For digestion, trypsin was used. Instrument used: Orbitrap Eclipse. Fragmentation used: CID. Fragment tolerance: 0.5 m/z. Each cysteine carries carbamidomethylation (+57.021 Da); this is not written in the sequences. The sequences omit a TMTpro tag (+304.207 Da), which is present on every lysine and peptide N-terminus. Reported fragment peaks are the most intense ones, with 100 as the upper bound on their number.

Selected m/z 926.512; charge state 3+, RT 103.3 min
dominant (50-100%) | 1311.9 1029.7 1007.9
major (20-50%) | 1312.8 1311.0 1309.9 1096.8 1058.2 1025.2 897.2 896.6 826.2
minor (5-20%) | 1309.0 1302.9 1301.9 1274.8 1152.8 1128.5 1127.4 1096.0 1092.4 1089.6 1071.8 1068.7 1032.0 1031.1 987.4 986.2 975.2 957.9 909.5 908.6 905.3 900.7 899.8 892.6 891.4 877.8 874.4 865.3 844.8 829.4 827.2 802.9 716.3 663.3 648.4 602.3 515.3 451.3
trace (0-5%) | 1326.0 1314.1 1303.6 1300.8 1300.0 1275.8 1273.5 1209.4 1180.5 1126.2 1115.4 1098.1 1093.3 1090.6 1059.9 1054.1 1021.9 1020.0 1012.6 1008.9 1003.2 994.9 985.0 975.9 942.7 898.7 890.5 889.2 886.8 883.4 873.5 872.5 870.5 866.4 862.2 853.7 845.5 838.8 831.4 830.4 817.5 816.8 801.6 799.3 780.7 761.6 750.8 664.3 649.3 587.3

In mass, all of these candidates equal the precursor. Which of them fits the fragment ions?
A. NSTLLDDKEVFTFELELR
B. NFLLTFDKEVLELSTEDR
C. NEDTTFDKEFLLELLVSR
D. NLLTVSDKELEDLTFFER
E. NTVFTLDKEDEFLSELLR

C. Count of matched b and y ions: 7 for A, 5 for B, 23 for C, 6 for D and 7 for E.

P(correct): 99%
Peak identities: 1007.9 y14(2+), 826.2 y11(2+), 1058.2 y15(2+), 1127.4 b7, 663.3 b3, 829.4 y7, 909.5 b10-18(2+), 1089.6 y9, 1128.5 b7 isotope, 865.3 b5, 942.7 y8, 587.3 y5, 866.4 b5 isotope, 1090.6 y9 isotope, 830.4 y7 isotope, 664.3 b3 isotope